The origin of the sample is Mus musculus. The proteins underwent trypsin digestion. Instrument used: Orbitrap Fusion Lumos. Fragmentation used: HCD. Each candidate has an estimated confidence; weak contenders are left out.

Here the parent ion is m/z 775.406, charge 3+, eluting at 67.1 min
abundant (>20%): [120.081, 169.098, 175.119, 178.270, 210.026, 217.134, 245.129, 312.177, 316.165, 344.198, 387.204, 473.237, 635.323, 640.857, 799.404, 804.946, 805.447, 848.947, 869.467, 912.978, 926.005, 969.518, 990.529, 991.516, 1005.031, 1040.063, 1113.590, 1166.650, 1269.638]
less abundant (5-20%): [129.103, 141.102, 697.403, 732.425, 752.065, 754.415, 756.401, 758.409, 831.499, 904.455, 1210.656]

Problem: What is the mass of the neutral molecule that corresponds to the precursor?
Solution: It comes to 2323.196 Da, via (m/z − 1.00728) × 3.

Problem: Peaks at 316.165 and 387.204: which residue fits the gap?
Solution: The spacing of 71.039 matches alanine (A), whose residue mass is 71.037.

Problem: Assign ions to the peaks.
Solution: y2 = 312.177; y11 = 1269.638; y11++ = 635.323; y15++ = 848.947; b3 = 316.165; y17++ = 969.518; y8++ = 473.237; b2 = 169.098; y1 = 175.119; imm. F = 120.081; y16++ = 912.978; y14++ = 799.404; b4 = 387.204; y18++ = 1005.031; y16-NH3++ = 904.455; a2 = 141.102

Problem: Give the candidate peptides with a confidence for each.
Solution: APFALQVNTLPLNFDKAGDHR 99%

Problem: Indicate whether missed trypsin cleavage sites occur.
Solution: 1 missed, following K16.

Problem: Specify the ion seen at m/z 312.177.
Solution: m/z 312.177 = y2; the last 2 residues (HR), charge 1+.

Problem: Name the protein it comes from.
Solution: Pregnancy zone protein (Pzp, Q61838), residues 1358 to 1378.

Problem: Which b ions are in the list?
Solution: b2, b3 and b4.